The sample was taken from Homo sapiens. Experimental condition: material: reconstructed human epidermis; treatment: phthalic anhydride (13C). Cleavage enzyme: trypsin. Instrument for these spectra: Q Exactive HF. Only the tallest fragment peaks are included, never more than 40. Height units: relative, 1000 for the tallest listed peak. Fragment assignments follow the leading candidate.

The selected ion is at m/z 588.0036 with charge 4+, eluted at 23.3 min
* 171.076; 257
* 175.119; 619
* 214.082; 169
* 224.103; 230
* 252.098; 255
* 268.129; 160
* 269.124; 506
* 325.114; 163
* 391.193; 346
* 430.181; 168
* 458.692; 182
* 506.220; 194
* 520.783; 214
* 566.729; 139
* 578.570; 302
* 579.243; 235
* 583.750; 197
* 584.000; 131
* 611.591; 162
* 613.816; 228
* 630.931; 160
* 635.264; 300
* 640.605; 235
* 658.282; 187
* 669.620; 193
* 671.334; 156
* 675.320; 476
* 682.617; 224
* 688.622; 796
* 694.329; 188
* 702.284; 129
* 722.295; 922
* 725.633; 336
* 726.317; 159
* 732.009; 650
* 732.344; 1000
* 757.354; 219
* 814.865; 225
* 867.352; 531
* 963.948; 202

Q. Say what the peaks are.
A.
* 175.119 = y1+
* 269.124 = b2-NH3+
* 391.193 = y3+
* 430.181 = y7++
* 458.692 = y8++
* 506.220 = y4+
* 566.729 = y10++
* 578.570 = y15+++
* 583.750 = parent-NH3++++
* 584.000 = parent-NH3++++ isotope
* 611.591 = y16+++
* 635.264 = y5+
* 640.605 = y17+++
* 669.620 = y18+++
* 682.617 = b19+++
* 688.622 = y19+++
* 722.295 = y6+
* 725.633 = b20+++
* 867.352 = y15++

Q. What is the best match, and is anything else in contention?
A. R[Deamidated]QGSSVSQDRDSEGHSEDSER
Probability correct: 95%